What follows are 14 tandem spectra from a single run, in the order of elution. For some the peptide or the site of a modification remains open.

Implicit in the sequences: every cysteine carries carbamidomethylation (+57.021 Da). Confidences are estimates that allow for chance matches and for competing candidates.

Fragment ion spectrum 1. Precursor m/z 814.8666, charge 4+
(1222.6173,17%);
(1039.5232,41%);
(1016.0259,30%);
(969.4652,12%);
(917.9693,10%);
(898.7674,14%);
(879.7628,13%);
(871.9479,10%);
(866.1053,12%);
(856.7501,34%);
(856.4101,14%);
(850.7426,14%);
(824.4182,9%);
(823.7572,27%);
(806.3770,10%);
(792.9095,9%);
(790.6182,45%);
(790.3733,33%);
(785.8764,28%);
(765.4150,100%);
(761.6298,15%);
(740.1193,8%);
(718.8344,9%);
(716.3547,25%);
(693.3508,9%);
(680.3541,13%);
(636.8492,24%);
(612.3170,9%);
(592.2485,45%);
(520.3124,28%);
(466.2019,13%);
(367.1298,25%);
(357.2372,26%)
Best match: DHNVGS(ph)PPKS(ph)PTHASPQHTQTEKDYPLK [high]
Peak annotations:
367.1298  b3
466.2019  b4
520.3124  y4
592.2485  b6-H3PO4
680.3541  y11++
693.3508  y18+++
790.3733  prec-H3PO4++++
790.6182  prec-H3PO4++++ 13C
792.9095  y13++
856.4101  y22+++
856.7501  y22+++ 13C
871.9479  y15++
1039.5232  y18++
1222.6173  y10

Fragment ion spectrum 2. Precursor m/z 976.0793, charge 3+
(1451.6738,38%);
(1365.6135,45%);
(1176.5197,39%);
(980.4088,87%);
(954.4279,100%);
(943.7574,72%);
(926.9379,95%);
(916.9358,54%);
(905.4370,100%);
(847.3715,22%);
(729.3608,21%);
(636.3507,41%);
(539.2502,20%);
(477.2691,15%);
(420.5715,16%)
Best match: HQEVQDQDPVFQGS(ph)DSSGYQSDHKK [very low]; else HQEVQDQDPVFQGSDSSGY(ph)QSDHKK [very low]; else HQEVQDQDPVFQGSDS(ph)SGYQSDHKK [very low]; else HQEVQDQDPVFQGSDSSGYQS(ph)DHKK [very low]
Too few site-determining ions to place the modification firmly.
Peak annotations (best match):
847.3715  b7-H2O
905.4370  y7
980.4088  b8
1176.5197  b10
1451.6738  b12

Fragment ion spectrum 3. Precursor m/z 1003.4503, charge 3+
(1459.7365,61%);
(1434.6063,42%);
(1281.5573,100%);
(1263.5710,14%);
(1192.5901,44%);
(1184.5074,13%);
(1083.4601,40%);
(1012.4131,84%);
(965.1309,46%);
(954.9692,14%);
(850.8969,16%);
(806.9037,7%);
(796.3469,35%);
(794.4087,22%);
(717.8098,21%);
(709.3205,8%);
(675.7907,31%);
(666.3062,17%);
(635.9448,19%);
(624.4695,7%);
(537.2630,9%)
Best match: (pyro)-QEKPAEKPAETPVATS(ph)PTATDSTSGDSSR [high]
Peak annotations:
537.2630  b5
666.3062  b6
675.7907  y14-H3PO4++
709.3205  y7
794.4087  b7
796.3469  y8
1012.4131  y10
1083.4601  y11
1184.5074  y12
1192.5901  b11
1263.5710  y25-NH3++
1281.5573  y13
1459.7365  b14

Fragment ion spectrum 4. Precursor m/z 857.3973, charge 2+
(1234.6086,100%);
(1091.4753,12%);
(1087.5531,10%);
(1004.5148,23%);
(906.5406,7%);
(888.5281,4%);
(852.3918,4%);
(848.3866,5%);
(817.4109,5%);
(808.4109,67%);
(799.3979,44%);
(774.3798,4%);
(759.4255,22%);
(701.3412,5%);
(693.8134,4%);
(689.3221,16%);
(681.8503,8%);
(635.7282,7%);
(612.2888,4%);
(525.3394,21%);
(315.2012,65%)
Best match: TLNAET(ph)PKSS(ph)PLPAK [moderate]; else TLNAET(ph)PKS(ph)SPLPAK [very low]
Too few site-determining ions to place the modification firmly.
Peak annotations (best match):
315.2012  y3
525.3394  y5
612.2888  b6-H3PO4
701.3412  y13-H3PO4++
808.4109  prec-H3PO4++
848.3866  prec-H2O++
906.5406  y9-H3PO4
1004.5148  y9
1087.5531  y10-H3PO4
1091.4753  b10-H3PO4

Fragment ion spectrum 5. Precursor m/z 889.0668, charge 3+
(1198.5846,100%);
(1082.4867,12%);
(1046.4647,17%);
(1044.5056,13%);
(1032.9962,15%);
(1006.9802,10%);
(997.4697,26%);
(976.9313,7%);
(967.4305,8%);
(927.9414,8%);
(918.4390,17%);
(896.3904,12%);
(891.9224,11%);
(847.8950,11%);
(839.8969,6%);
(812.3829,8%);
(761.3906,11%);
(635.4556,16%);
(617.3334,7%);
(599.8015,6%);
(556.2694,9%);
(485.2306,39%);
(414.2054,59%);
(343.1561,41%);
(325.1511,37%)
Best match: (ac)-AASAAAASAAAASAASGS(ph)PGPGEGSAGGEKR [moderate]; else (ac)-AASAAAASAAAASAAS(ph)GSPGPGEGSAGGEKR [very low]; else (ac)-AASAAAASAAAAS(ph)AASGSPGPGEGSAGGEKR [very low]
Too few site-determining ions to place the modification firmly.
Peak annotations (best match):
325.1511  b4-H2O
343.1561  b4
414.2054  b5
485.2306  b6
556.2694  b7
599.8015  y13++
617.3334  y6
761.3906  y8
891.9224  y21-H3PO4++
896.3904  y20-H2O++
967.4305  y22-H2O++
1044.5056  y11
1046.4647  y24-H2O++
1082.4867  y25-NH3++
1198.5846  y13

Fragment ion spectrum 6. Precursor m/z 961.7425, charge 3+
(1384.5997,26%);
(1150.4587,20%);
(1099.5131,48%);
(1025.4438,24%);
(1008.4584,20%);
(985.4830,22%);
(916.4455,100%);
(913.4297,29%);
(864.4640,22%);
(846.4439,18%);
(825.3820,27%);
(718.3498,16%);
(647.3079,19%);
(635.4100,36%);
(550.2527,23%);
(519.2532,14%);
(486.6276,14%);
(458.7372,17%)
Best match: AETEEAAHSVSQEMSVNS(ph)PTAQESQR [high]
Peak annotations:
519.2532  y4
550.2527  y10-H3PO4++
647.3079  y5
718.3498  y6
916.4455  y8
985.4830  y9-H3PO4
1025.4438  b10
1099.5131  y10-H3PO4

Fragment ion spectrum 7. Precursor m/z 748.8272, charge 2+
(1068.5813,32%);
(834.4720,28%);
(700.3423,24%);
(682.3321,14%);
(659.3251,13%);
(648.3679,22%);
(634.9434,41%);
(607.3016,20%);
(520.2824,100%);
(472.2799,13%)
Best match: M(ox)NS(ph)SFSVKPFEK [moderate]; else M(ox)NSS(ph)FSVKPFEK [very low]
Too few site-determining ions to place the modification firmly.
Peak annotations (best match):
520.2824  y4
648.3679  y5
834.4720  y7
1068.5813  y9

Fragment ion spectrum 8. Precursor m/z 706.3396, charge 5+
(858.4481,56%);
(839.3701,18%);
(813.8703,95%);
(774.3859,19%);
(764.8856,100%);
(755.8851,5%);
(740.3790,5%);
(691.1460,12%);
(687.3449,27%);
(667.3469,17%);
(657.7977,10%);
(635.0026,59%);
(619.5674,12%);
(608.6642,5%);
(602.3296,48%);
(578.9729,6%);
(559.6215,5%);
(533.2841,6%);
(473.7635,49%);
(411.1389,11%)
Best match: SRS(ph)PITTNHRPSPDPEQRPLRS(ph)PLDNMIR [very low]; else SRSPITTNHRPS(ph)PDPEQRPLRS(ph)PLDNMIR [very low]; else S(ph)RSPITTNHRPSPDPEQRPLRS(ph)PLDNMIR [very low]
Too few site-determining ions to place the modification firmly.
Peak annotations (best match):
411.1389  b3
533.2841  y4
687.3449  y11-H2O++
764.8856  b14-H3PO4++
813.8703  b14++
858.4481  y7

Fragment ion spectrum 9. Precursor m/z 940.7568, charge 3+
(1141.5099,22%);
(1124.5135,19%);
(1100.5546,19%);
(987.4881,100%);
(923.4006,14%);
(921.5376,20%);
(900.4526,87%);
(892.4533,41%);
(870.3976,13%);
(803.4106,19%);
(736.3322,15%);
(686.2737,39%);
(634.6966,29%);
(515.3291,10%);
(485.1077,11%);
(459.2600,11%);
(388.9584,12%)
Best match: SHSESASPSALSSS(ph)PNNLSPTGWSQPK [moderate]; else SHSESASPSALSS(ph)SPNNLSPTGWSQPK [very low]
Too few site-determining ions to place the modification firmly.
Peak annotations (best match):
459.2600  y4
686.2737  b7
803.4106  y7
900.4526  y8
923.4006  b10-H2O
987.4881  y9
1100.5546  y10
1141.5099  b12

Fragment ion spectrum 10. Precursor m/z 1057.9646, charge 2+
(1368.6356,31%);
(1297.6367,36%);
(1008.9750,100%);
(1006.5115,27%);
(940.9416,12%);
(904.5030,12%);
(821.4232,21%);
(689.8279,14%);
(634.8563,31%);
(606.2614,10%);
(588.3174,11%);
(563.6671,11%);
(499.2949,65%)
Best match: GNFGGS(ph)FAGSFGGAGGHAPGVAR [low]
Peak annotations:
499.2949  y5
821.4232  y9
1006.5115  y12
1008.9750  prec-H3PO4++
1297.6367  y15

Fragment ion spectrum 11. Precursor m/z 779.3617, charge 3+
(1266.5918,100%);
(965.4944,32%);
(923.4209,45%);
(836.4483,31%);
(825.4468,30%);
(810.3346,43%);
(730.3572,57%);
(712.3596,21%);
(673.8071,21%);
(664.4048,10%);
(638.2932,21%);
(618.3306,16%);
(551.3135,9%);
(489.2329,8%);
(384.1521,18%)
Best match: KVQS(ph)TADIFGDEEGDLFKEK [low]; else KVQST(ph)ADIFGDEEGDLFKEK [very low]
Too few site-determining ions to place the modification firmly.
Peak annotations (best match):
551.3135  y4
664.4048  y5
712.3596  b7-H3PO4
810.3346  b7
825.4468  b8-H3PO4
836.4483  y7
923.4209  b8
965.4944  y8
1266.5918  y11

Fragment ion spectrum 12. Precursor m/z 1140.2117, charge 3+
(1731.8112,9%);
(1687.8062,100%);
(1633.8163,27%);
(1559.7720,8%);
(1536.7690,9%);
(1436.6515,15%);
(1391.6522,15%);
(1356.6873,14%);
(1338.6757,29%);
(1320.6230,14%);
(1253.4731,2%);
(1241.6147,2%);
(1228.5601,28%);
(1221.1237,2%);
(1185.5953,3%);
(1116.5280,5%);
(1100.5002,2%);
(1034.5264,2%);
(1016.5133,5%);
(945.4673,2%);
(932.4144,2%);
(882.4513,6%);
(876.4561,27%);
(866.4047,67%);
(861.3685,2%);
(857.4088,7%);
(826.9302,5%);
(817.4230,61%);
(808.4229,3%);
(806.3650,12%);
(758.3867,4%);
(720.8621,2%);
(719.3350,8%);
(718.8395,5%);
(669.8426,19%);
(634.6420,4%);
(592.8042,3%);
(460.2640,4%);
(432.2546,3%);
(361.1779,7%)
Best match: AFAAVPTSHPPEDAPAQPPTPGPAAS(ph)PEQLSFR [high]
Peak annotations:
460.2640  b5
592.8042  y11-H3PO4++
669.8426  y13-H3PO4++
718.8395  y13++
719.3350  y13++ 13C
817.4230  y16-H3PO4++
857.4088  y16-H2O++
866.4047  y16++
876.4561  y7
882.4513  b9
945.4673  y8-H3PO4
1016.5133  y9-H3PO4
1116.5280  y32+++
1241.6147  y12-H3PO4
1320.6230  b13
1338.6757  y13-H3PO4
1391.6522  b14
1436.6515  y13
1536.7690  y15-H3PO4
1559.7720  b16
1633.8163  y16-H3PO4
1687.8062  b17
1731.8112  y16

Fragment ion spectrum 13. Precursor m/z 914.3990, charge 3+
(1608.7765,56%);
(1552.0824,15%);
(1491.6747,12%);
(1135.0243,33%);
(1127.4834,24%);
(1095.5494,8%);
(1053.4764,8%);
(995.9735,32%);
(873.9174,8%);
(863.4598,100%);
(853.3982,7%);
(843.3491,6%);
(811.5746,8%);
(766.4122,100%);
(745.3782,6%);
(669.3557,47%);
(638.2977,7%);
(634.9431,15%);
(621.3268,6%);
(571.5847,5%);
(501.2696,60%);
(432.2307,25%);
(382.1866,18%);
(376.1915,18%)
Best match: FDIYDPFHPTDEAYS(ph)PPPAPEQK [high]
Peak annotations:
376.1915  b3
382.1866  PFH internal
432.2307  y8++
501.2696  y4
669.3557  y6
766.4122  y7
863.4598  y8
1095.5494  y10-H3PO4
1608.7765  y15-H3PO4

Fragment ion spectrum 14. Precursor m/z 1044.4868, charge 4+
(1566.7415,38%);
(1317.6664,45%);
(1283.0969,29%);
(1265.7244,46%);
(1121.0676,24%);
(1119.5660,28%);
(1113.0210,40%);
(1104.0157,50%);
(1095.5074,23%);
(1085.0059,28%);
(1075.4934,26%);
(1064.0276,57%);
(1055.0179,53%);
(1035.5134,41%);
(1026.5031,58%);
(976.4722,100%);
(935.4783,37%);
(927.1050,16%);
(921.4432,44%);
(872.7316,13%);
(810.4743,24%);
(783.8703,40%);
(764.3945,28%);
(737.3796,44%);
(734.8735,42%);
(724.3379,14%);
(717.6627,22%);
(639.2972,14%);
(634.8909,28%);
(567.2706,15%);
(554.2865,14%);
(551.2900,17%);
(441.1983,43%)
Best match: LAEAPSPAPTPSPT(ph)PVEDLGPQTSTSPGRLS(ph)PDFAEELR [low]; else LAEAPSPAPTPS(ph)PTPVEDLGPQTSTSPGRLS(ph)PDFAEELR [very low]
Too few site-determining ions to place the modification firmly.
Peak annotations (best match):
441.1983  PVED internal
551.2900  b6-H2O
554.2865  PVEDL internal
734.8735  y13-H3PO4++
737.3796  b8
764.3945  y6
783.8703  y13++
921.4432  y16++
935.4783  b10
976.4722  y8
1035.5134  y19-H3PO4++
1064.0276  y20-H3PO4++
1075.4934  y19-H2O++
1104.0157  y20-H2O++
1113.0210  y20++
1119.5660  b12
1283.0969  y23-NH3++
1566.7415  y13

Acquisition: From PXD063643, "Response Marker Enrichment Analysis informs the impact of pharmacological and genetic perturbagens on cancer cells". Sample source (organism): Homo sapiens. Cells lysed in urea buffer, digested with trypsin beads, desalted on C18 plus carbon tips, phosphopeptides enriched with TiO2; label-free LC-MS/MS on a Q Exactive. Experimental condition: strain: MV4-11; material: acute myeloid leukaemia cell line cells; health: acute myeloid leukaemia; treatment: cytarabine; dose: 2 µM; time: 6 h; extract: phosphopeptide enrichment (TiO2). Protease used: trypsin. The peptides were measured on Q Exactive.